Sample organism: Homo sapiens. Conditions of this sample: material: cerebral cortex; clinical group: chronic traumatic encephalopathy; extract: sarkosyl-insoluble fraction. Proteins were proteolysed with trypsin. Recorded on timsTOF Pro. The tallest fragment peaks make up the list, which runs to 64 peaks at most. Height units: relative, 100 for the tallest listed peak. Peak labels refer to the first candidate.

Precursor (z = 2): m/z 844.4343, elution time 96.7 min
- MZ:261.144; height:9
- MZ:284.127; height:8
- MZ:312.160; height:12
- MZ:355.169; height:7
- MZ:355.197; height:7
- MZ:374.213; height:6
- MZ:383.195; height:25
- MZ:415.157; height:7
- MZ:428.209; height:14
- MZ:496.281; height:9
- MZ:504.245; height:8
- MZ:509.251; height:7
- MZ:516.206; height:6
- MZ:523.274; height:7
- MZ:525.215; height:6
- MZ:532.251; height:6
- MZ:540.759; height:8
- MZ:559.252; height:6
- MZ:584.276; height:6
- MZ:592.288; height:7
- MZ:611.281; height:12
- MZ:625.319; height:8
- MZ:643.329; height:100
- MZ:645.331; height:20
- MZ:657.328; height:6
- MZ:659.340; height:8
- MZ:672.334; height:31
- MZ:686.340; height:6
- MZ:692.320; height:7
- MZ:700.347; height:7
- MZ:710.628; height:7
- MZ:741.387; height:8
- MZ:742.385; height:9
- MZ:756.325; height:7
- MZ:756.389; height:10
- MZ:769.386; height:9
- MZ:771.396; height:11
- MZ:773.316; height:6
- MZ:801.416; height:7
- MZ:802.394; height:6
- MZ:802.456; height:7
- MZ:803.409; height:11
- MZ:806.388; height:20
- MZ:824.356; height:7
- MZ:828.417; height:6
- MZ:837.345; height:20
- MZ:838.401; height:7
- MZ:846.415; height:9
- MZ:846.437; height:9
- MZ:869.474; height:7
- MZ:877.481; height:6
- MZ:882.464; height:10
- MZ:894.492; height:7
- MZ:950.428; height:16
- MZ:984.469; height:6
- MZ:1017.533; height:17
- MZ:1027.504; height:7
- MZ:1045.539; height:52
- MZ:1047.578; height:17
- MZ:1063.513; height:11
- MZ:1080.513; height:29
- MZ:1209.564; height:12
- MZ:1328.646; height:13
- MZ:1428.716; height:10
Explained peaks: 261.14 y_2, 428.21 b_4, 625.32 y_6-H2O, 643.33 y_6, 672.33 b_6, 741.39 a_7, 769.39 b_7, 806.39 y_7, 882.46 b_8, 1017.53 a_9, 1045.54 b_9, 1328.65 b_12
Best hit: LAQDPFPLYPGEVLE
Confidence: 99%
Bond coverage: 7 of 14
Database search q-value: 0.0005
Measured neutral mass: 1686.854 Da
Peptide ends: one end was not made by the enzyme
Stretches of unproven order: L1-D4, P5-F6, P10-E12, L14-E15